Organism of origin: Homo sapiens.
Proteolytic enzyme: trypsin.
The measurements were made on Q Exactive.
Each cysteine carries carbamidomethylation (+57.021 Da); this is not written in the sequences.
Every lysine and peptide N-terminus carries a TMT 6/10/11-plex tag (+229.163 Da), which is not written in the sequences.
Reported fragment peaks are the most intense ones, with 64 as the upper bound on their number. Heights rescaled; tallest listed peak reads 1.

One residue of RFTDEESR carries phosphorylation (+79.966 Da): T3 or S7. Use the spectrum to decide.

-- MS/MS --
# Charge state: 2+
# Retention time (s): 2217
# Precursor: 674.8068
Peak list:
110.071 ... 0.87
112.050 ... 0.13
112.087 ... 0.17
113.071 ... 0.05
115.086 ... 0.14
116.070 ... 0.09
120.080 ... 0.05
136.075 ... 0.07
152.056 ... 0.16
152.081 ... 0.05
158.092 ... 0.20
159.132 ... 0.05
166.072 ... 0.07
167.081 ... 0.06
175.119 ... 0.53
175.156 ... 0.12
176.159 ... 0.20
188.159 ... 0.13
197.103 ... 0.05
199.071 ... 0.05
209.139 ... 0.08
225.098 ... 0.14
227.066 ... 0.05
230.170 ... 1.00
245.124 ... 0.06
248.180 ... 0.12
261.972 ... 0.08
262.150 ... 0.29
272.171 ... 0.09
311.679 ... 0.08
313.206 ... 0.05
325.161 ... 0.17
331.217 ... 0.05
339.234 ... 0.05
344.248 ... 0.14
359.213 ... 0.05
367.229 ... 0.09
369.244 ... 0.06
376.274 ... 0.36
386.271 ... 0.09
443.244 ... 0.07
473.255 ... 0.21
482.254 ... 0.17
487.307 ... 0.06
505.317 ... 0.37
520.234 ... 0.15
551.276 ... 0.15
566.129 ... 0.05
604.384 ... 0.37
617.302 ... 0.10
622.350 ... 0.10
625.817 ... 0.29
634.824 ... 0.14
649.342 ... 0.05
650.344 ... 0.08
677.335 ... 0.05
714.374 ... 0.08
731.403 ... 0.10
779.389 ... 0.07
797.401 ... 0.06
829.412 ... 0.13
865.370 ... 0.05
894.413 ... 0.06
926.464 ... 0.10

The peptide is RFT(+79.97)DEESR; the site is T3. Ion evidence (y2 at 262.150 and y4 at 520.234) fits T3, not S7.

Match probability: 0.99
Identified fragments: y1 175.119, y2 262.150, y4 520.234, b1 386.271, y1-NH3 158.092, y2-NH3 245.124, y7-H3PO4 865.370, b4-H3PO4 731.403, precursor-H3PO4 2+ 625.817, R-NH3 immonium 112.087, F immonium 120.080, tag ion 230.170